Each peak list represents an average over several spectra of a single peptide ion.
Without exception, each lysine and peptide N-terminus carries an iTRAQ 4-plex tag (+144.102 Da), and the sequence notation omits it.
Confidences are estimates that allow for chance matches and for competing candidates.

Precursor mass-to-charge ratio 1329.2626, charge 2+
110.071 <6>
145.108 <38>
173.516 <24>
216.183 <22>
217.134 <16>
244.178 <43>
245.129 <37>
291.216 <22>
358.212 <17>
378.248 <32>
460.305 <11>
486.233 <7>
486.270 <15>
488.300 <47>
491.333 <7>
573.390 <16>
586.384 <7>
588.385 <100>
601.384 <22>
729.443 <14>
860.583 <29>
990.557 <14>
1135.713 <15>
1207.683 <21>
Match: VPFIQNFLQQYFQKPLSK
How sure: very strong, 99%
PTMs: only the fixed ones
Calculated mass: 2656.5106 Da
Share of listed intensity explained: 92%
Bonds covered: 11 of 17
Peak annotations: 291.216 y(1), 378.248 y(2), 491.333 y(3), 588.385 y(4), 860.583 y(5), 1135.713 y(7), 1207.683 y(17)++, 244.178 b(1), 488.300 b(3), 601.384 b(4), 729.443 b(5), 990.557 b(7), 216.183 a(1), 460.305 a(3), 573.390 a(4), 217.134 PF-CO internal, 245.129 PF internal, 358.212 PFI internal, 486.270 PFIQ internal, 145.108 tag ion

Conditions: In terms of species, the sample is from Plasmodium falciparum. MS2 fragmentation method: HCD.